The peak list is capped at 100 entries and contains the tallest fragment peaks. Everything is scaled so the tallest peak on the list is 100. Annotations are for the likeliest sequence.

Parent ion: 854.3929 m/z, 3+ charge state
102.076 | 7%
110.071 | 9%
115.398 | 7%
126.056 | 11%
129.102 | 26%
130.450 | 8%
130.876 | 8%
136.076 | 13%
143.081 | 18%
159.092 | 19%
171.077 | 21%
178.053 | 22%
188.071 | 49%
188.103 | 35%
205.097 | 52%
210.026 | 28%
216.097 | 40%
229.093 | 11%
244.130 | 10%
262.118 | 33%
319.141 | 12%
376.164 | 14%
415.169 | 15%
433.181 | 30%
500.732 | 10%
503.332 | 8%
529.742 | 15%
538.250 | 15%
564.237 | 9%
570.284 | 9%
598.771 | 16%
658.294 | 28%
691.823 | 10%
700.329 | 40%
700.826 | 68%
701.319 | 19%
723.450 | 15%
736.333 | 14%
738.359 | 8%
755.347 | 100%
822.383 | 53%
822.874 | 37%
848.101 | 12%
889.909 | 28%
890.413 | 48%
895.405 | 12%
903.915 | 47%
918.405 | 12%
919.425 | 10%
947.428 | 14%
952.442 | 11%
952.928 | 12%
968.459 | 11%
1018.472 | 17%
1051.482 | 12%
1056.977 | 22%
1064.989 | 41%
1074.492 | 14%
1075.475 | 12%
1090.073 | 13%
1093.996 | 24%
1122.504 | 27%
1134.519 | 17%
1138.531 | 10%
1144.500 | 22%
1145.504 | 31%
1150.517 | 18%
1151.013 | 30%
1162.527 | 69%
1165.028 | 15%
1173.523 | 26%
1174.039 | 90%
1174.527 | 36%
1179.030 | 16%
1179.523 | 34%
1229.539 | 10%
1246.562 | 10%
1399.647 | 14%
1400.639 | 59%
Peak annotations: [(136.076, "immonium Y"), (159.092, "immonium W"), (188.103, "a2"), (205.097, "y1"), (216.097, "b2"), (229.093, "internal-GGN"), (262.118, "y2"), (319.141, "y3"), (376.164, "y4"), (433.181, "y5"), (500.732, "b10-H2O²⁺"), (529.742, "b11-NH3²⁺"), (538.250, "b11²⁺"), (658.294, "y7"), (691.823, "y14-NH3²⁺"), (700.329, "y14²⁺"), (700.826, "y14²⁺ iso1"), (736.333, "b7"), (755.347, "y8"), (822.383, "b17²⁺"), (890.413, "b9"), (895.405, "b18-NH3²⁺"), (903.915, "b18²⁺"), (918.405, "y9"), (952.442, "b19²⁺"), (1018.472, "b10"), (1064.989, "b21²⁺"), (1074.492, "y10"), (1075.475, "b11"), (1134.519, "a12"), (1144.500, "b12-H2O"), (1145.504, "b12-NH3"), (1150.517, "b24²⁺"), (1151.013, "b24²⁺ iso1"), (1162.527, "b12"), (1165.028, "y24-NH3²⁺"), (1173.523, "y24²⁺"), (1179.030, "b25²⁺"), (1179.523, "b25²⁺ iso1"), (1399.647, "y14")]
Best match: NTGGSRYPGQGSPGGNRYPPQGGGGW (confident)
Chemical formula: C109H157N37O36
Mass error: -0.9 ppm
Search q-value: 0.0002
Organism: Homo sapiens
Precursor neutral mass: 2560.157 Da

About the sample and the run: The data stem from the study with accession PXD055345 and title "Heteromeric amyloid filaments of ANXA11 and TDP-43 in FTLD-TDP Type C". Species of origin: Homo sapiens. Sample conditions: material: prefrontal cortex, sarkosyl-insoluble filament extract; clinical group: FTLD-TDP type C; extract: sarkosyl-insoluble, chymotrypsin digest; fraction: 4. Digestion: chymotrypsin. The mass spectrometer used was Q Exactive Plus, with HCD as the fragmentation method.